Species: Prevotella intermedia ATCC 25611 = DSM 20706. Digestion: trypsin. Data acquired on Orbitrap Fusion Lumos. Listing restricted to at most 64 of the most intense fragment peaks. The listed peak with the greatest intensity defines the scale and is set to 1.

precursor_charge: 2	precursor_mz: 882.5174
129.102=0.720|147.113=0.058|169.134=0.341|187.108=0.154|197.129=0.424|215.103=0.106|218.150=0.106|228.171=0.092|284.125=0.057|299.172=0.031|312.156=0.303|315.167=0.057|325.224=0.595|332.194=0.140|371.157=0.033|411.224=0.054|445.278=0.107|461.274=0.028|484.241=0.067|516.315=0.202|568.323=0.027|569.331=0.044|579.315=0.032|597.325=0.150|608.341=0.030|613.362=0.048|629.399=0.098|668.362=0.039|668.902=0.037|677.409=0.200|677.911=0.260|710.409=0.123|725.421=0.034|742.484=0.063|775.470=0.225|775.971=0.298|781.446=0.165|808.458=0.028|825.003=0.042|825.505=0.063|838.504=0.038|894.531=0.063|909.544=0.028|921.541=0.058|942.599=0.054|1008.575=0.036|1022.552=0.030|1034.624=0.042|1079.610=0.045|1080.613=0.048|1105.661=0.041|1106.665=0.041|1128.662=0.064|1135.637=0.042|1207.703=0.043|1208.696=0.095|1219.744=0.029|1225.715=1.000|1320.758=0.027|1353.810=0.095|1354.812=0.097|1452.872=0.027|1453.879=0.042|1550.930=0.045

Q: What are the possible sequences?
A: DVPVKPGESLLIALNAK
Conf.: secure

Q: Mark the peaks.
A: y1 at 147.113, y2 at 218.150, y3 at 332.194, y4 at 445.278, y5 at 516.315, y6 at 629.399, y7 at 742.484, y9 at 942.599, y11 at 1128.662, y12 at 1225.715, y12++ at 613.362, y13 at 1353.810, y13++ at 677.409, y14 at 1452.872, y15++ at 775.470, y16++ at 825.003, b2 at 215.103, b3 at 312.156, b4 at 411.224, b10 at 1022.552, b11 at 1135.637, b11++ at 568.323, y1-H2O at 129.102, y3-NH3 at 315.167, y12-H2O at 1207.703, y12-NH3 at 1208.696, y13-NH3++ at 668.902, a2 at 187.108, int. VP-CO at 169.134, int. VP at 197.129, int. VK at 228.171, int. PGE at 284.125, int. ALN at 299.172, int. PVK at 325.224, int. PGES at 371.157, int. PGESL at 484.241, int. PGESLL at 597.325, int. PVKPGE at 608.341, y13++ isotope at 677.911, y15++ isotope at 775.971, y16++ isotope at 825.505, y13 isotope at 1354.812, y14 isotope at 1453.879

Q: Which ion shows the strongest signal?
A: m/z 1225.715 represents y12, namely the last 12 residues (PGESLLIALNAK), charge 1+.

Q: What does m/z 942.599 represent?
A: What appears at m/z 942.599 is y9, namely the last 9 residues (SLLIALNAK), charge 1+.

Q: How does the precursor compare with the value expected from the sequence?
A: +0.5 ppm, based on a calculated m/z of 882.5169.

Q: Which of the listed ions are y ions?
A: y1, y2, y3, y4, y5, y6, y7, y9, y11, y12, y13, y14, y15 and y16.